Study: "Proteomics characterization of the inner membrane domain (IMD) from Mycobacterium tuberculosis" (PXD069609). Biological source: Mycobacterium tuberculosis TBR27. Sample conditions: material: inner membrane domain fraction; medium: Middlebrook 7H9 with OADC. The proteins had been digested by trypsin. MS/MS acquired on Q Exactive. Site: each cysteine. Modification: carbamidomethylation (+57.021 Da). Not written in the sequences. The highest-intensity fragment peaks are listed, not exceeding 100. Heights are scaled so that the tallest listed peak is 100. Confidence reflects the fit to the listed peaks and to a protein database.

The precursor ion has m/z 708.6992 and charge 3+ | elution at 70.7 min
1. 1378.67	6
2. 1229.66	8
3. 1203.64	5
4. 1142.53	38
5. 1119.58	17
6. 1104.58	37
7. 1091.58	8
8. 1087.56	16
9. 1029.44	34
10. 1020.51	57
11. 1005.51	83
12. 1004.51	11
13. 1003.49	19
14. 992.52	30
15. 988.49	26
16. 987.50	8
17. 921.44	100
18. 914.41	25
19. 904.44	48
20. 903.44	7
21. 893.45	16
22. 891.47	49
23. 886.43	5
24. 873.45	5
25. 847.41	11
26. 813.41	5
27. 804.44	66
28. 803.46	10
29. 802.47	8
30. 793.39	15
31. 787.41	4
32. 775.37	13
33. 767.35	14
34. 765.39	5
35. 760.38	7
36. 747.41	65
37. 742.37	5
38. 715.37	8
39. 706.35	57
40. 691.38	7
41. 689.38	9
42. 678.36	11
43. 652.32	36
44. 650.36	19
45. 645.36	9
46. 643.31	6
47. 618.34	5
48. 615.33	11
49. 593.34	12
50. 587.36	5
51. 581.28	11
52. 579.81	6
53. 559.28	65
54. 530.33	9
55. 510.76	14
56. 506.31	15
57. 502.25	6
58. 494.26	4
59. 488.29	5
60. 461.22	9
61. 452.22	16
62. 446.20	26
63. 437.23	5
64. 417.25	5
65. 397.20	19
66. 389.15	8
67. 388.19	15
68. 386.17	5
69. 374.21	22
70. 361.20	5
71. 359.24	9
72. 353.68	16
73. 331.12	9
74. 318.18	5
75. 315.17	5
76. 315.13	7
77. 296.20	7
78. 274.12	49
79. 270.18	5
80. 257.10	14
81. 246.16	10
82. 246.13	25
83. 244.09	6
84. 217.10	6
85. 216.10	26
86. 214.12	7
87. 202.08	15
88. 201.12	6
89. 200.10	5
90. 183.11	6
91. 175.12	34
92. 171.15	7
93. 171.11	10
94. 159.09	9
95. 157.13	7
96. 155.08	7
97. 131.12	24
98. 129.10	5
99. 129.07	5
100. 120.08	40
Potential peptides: {"RSSDLFSQVVNSGPGSFLAR": "99%"}
Elemental formula: C92H146N28O30
Precursor error: -0.1 ppm
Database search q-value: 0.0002
Residues the ladder does not order: R1-D4
Matched peaks: 175.12 (y1), 246.16 (y2), 359.24 (y3), 506.31 (y4), 593.34 (y5), 650.36 (y6), 747.41 (y7), 374.21 (y7^2), 804.44 (y8), 891.47 (y9), 1005.51 (y10), 1104.58 (y11), 1203.64 (y12), 446.20 (b4), 559.28 (b5), 706.35 (b6), 353.68 (b6^2), 793.39 (b7), 397.20 (b7^2), 921.44 (b8), 461.22 (b8^2), 1020.51 (b9), 510.76 (b9^2), 1119.58 (b10), 787.41 (y8-NH3), 873.45 (y9-H2O), 437.23 (y9-H2O^2), 987.50 (y10-H2O), 988.49 (y10-NH3), 494.26 (y10-H2O^2), 1087.56 (y11-NH3), 775.37 (b7-H2O), 388.19 (b7-H2O^2), 452.22 (b8-H2O^2), 502.25 (b9-NH3^2), 652.32 (b12-NH3^2), 678.36 (a6), 765.39 (a7), 893.45 (a8), 992.52 (a9), 1091.58 (a10), 155.08 (internal-GP), 202.08 (internal-NS), 214.12 (internal-VN), 216.10 (internal-SQ), 315.17 (internal-SQV), 120.08 (imm(F)), 217.10 (internal-SQ isotope)